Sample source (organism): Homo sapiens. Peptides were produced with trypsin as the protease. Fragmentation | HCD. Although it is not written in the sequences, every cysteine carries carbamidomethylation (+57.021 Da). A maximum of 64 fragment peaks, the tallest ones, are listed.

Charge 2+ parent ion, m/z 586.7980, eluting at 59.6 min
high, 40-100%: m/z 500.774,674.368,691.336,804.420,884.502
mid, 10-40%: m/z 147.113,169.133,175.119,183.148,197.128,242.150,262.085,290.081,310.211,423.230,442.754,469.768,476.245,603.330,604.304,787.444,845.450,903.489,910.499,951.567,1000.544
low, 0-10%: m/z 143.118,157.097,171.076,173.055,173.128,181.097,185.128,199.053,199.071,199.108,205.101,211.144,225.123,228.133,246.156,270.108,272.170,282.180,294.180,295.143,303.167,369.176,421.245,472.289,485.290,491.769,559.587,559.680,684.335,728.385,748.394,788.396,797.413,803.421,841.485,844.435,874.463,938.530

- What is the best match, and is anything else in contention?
  (carb)-Q(deam)PVLSQTEAR
Confidence in the match: secure, 99%
Other contenders: n/a

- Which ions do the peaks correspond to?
  173.055 (b1), 175.119 (y1), 246.156 (y2), 270.108 (b2), 310.211 (internal PVL), 369.176 (b3), 476.245 (y4), 491.769 (y9-H2O^2), 500.774 (y9^2), 604.304 (y5), 691.336 (y6), 804.420 (y7), 903.489 (y8), 1000.544 (y9)

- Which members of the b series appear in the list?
  b1, b2 and b3.

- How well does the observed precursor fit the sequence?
  Using the theoretical m/z of 586.7989, one obtains an error of -1.6 ppm.

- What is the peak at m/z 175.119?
  The ion y1 gives the peak at m/z 175.119; it corresponds to the last residue (R), charge 1+.